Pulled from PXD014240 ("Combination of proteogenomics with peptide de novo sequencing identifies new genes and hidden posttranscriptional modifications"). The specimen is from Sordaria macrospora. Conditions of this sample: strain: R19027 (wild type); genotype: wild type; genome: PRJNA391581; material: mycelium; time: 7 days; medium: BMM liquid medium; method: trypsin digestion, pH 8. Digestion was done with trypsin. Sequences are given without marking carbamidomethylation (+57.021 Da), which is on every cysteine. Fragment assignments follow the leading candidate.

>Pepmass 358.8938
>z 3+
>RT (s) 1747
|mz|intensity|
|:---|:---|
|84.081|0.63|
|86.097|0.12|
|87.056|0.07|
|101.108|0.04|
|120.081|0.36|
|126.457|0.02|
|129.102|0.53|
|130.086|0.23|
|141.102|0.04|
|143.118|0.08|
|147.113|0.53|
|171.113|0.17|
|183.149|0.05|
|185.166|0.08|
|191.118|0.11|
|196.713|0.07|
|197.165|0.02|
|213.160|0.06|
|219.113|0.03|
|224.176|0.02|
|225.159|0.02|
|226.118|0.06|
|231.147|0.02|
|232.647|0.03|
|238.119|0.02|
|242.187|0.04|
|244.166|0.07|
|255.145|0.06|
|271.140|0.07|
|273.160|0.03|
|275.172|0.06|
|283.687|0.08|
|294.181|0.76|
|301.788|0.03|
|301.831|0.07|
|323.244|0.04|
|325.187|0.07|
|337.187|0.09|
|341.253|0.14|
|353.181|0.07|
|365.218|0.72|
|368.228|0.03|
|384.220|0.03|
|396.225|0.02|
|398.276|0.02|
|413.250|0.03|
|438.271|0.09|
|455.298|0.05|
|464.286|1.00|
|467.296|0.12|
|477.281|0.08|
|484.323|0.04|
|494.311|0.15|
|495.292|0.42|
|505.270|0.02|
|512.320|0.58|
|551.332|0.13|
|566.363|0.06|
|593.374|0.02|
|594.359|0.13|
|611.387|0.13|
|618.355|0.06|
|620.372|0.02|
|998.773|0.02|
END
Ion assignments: 147.113: y1, 294.181: y2, 365.218: y3, 464.286: y4, 232.647: y4(2+), 620.372: y6, 242.187: b2, 341.253: b3, 455.298: b4, 512.320: b5, 611.387: b6, 129.102: y1-H2O, 130.086: y1-NH3, 224.176: b2-H2O, 225.159: b2-NH3, 323.244: b3-H2O, 438.271: b4-NH3, 494.311: b5-H2O, 495.292: b5-NH3, 593.374: b6-H2O, 594.359: b6-NH3, 101.108: a1, 484.323: a5, 143.118: int. VA-CO, 171.113: int. VA, 185.166: int. LV-CO, 191.118: int. AF-CO, 213.160: int. LV, 219.113: int. AF, 271.140: int. VNG, 84.081: imm. K-NH3, 86.097: imm. L/I, 87.056: imm. N, 120.081: imm. F
Peptide: KLVNGVVAFK
Probability correct: 99%
Molecular formula: C51H87N13O12; Monoisotopic mass: 1073.6597 Da; Precursor error: -0.1 ppm; Intensity explained: 83%; Backbone bonds with an ion: 8 of 9; Species: Sordaria macrospora; Residues whose order the peaks leave open: K1-L2